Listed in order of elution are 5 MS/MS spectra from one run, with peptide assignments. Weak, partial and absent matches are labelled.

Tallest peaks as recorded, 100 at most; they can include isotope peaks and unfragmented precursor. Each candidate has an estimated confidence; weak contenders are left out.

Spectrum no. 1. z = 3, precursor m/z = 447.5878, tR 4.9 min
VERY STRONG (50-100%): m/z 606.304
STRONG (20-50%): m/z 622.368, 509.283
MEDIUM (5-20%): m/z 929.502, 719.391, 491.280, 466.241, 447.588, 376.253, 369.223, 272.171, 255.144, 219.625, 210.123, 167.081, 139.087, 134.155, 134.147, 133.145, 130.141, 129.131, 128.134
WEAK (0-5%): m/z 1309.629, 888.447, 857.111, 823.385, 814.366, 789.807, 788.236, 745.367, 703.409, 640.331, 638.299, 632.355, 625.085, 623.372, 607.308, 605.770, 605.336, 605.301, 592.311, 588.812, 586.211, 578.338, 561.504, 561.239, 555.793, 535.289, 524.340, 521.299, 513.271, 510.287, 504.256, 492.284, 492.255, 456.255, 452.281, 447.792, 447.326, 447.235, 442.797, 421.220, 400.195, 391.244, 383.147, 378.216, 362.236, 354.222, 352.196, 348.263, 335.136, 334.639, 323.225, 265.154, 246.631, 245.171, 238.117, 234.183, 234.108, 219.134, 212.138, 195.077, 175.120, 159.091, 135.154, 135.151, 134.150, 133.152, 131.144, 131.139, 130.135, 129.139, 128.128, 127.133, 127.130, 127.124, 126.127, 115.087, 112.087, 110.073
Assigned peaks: 606.304 = b3; 509.283 = y5; 622.368 = y6; 219.625 = y4 2+; 129.131 = reporter ion; 719.391 = b4; 272.171 = y2; 133.145 = reporter ion; 134.155 = reporter ion; 167.081 = int(S(-18.01)P); 369.223 = y3; 491.280 = b2; 130.141 = reporter ion; 134.147 = reporter ion; 128.134 = reporter ion; 255.144 = y5 2+; 139.087 = int(S(-18.01)P-CO); 447.588 = precursor 3+; 376.253 = b1; 126.127 = reporter ion; 131.139 = reporter ion; 175.120 = y1; 352.196 = y3-NH3; 130.135 = reporter ion; 510.287 = y5 13C; 134.150 = reporter ion; 127.130 = reporter ion; 607.308 = b3 13C; 131.144 = reporter ion; 238.117 = int(AS(-18.01)P); 492.255 = y5-NH3; 135.154 = reporter ion; 128.128 = reporter ion; 127.133 = reporter ion; 133.152 = reporter ion; 421.220 = y4-NH3; 127.124 = reporter ion; 246.631 = y5-NH3 2+; 348.263 = a1; 623.372 = y6 13C; 129.139 = reporter ion; 492.284 = b2 13C; 112.087 = imm(R-NH3); 605.336 = y6-NH3; 135.151 = reporter ion
Sequence: (+304.21)-ADDILAS(-18.01)PPR [0.90]
PTMs: a TMTpro tag on the N-terminus and dehydration on S7
Calculated mass: 1339.7421 Da
Backbone bonds with an ion: 9 of 9
Source protein: Collagen alpha-1(XVIII) chain (COL18A1, P39060)
Stretches of unproven order: none

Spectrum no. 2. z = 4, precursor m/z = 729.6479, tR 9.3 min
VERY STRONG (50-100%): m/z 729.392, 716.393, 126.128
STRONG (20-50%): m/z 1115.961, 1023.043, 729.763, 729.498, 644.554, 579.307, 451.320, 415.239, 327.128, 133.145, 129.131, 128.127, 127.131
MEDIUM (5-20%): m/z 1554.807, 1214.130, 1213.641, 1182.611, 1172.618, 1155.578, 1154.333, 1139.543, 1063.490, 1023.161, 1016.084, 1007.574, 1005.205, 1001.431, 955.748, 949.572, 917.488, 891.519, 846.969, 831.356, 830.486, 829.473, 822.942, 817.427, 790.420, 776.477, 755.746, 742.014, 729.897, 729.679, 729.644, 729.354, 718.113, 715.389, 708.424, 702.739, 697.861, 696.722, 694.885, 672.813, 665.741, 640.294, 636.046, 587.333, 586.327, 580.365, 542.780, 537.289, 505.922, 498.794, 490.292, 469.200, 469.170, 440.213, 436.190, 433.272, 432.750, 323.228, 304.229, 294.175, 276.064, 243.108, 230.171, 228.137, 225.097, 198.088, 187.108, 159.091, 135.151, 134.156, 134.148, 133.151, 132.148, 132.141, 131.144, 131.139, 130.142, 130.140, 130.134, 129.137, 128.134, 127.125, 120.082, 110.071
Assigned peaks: 716.393 = b5; 126.128 = reporter ion; 451.320 = y1; 133.145 = reporter ion; 127.131 = reporter ion; 327.128 = int(N(+0.98)PN); 129.131 = reporter ion; 128.127 = reporter ion; 729.897 = precursor 4+ 13C; 134.148 = reporter ion; 580.365 = y2; 490.292 = b3; 131.144 = reporter ion; 829.473 = b6; 708.424 = y3; 135.151 = reporter ion; 729.644 = precursor 4+; 130.140 = reporter ion; 130.134 = reporter ion; 433.272 = b2; 133.151 = reporter ion; 130.142 = reporter ion; 694.885 = y9 2+; 128.134 = reporter ion; 127.125 = reporter ion; 134.156 = reporter ion; 440.213 = int(PNDI); 129.137 = reporter ion; 132.148 = reporter ion; 586.327 = b9 2+; 131.139 = reporter ion; 949.572 = y5; 132.141 = reporter ion; 1213.641 = y18 2+
Sequence: (+304.21)-GAGPEIRDAIQN(+0.98)PNDIQLQEK(+304.21) [0.55] / (+304.21)-GAGPEIRDAIQNPN(+0.98)DIQLQEK(+304.21) [0.20] / (+304.21)-GAGPEIRDAIQ(+0.98)NPNDIQLQEK(+304.21) [0.10]
Source protein: CYFIP-related Rac1 interactor A (CYRIA, Q9H0Q0)

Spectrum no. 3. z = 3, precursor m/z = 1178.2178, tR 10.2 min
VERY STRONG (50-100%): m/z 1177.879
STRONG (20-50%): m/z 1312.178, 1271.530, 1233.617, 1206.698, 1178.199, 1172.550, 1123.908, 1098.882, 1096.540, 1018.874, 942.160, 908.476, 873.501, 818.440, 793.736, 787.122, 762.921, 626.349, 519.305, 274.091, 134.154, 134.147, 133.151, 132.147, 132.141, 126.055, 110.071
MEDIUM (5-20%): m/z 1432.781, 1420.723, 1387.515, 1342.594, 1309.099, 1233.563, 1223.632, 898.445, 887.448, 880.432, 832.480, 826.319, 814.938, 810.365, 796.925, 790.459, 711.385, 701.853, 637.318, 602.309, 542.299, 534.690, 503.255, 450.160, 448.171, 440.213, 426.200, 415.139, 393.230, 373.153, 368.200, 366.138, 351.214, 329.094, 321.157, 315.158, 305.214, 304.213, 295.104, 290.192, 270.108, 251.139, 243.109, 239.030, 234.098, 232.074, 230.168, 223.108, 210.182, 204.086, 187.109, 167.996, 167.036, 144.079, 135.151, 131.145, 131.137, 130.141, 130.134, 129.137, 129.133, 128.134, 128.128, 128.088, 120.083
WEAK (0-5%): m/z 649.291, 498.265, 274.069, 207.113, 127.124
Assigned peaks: 1177.879 = precursor 3+; 133.151 = reporter ion; 134.154 = reporter ion; 1271.530 = y22 2+; 110.071 = imm(H); 132.147 = reporter ion; 134.147 = reporter ion; 873.501 = b6-H2O; 132.141 = reporter ion; 128.128 = reporter ion; 1309.099 = b22-NH3 2+; 131.145 = reporter ion; 130.134 = reporter ion; 131.137 = reporter ion; 135.151 = reporter ion; 129.133 = reporter ion; 321.157 = y2-NH3; 1432.781 = b11; 129.137 = reporter ion; 128.134 = reporter ion; 790.459 = b5; 130.141 = reporter ion; 305.214 = intact tag; 880.432 = y7-H2O; 898.445 = y7; 127.124 = reporter ion
Sequence: (+304.21)-VGDTITVAAWNHSASMEEEGEDC(+57.02)TLSVYR picked at isotope +1 [0.60]

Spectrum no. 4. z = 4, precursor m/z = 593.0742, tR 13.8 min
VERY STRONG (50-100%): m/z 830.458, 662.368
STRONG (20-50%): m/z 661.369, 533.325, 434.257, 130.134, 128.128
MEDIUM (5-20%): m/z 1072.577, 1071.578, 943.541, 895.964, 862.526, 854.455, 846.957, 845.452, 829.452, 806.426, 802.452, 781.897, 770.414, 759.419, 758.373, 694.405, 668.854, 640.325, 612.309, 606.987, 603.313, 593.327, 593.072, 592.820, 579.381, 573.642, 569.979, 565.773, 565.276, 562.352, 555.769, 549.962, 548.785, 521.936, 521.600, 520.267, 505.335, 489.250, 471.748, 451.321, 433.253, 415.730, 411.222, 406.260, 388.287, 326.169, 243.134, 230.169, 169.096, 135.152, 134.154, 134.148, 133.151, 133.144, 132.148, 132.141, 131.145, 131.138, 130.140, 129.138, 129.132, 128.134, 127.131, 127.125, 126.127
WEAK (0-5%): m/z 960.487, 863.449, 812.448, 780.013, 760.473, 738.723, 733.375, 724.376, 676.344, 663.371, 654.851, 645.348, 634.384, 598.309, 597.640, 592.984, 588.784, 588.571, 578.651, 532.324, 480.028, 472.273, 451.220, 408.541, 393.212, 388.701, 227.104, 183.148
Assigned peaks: none
Sequence: no reliable match

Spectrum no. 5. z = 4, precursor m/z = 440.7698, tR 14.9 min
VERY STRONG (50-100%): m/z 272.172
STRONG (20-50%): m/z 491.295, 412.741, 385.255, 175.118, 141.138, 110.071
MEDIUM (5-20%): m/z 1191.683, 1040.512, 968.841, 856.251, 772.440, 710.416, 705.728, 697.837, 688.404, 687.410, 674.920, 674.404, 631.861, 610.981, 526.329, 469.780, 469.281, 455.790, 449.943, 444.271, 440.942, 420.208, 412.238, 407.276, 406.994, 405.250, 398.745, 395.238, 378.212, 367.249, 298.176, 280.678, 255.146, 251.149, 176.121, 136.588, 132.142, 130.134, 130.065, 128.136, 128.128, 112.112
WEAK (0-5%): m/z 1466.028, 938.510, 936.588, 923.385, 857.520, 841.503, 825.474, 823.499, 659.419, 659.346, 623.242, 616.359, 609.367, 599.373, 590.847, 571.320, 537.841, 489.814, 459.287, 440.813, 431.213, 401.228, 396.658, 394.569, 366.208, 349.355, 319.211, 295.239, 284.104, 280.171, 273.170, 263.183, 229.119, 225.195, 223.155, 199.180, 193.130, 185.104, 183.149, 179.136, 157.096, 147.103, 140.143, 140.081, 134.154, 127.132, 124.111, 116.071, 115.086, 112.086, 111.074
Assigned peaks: 272.172 = y2; 491.295 = b1; 412.741 = b4 2+; 110.071 = imm(H); 175.118 = y1; 385.255 = y3; 631.861 = b8 2+; 469.281 = b5 2+; 255.146 = y2-NH3; 687.410 = b3; 469.780 = b5 2+ 13C; 251.149 = int(HL); 710.416 = y6; 130.134 = reporter ion; 128.136 = reporter ion; 688.404 = b9 2+; 132.142 = reporter ion; 136.588 = y2 2+; 128.128 = reporter ion; 111.074 = imm(H) 13C; 112.086 = imm(R-NH3); 193.130 = y3 2+; 936.588 = y8; 659.419 = a3; 134.154 = reporter ion; 823.499 = y7; 223.155 = int(HL-CO); 127.132 = reporter ion
Sequence: (+304.21)-WPVHLLET(-18.01)LLPR [0.60] / (+304.21)-WPVHLLE(-18.01)TLLPR [0.25]

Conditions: Source species: Homo sapiens. Post-mortem spinal cord tissue from C9orf72 ALS patients treated with the antisense oligonucleotide BIIB078, untreated C9orf72 ALS cases and controls was profiled by global proteomics to assess target engagement and proteome changes. Samples were TMT-multiplexed in two batches, each fractionated offline by high-pH reversed-phase chromatography. Urea lysis, LysC/trypsin digestion, HLB desalting, TMT labelling with a pooled internal standard per batch, high-pH reversed-phase offline fractionation, nano C18 180-min gradient, data-dependent HCD MS/MS on Orbitrap Astral. Recorded for this sample: run type: fraction series; material: spinal cord tissue; extract: high-pH reversed-phase peptide fraction; fraction: 60. The proteins had been digested by trypsin. Acquired on Orbitrap Astral with HCD.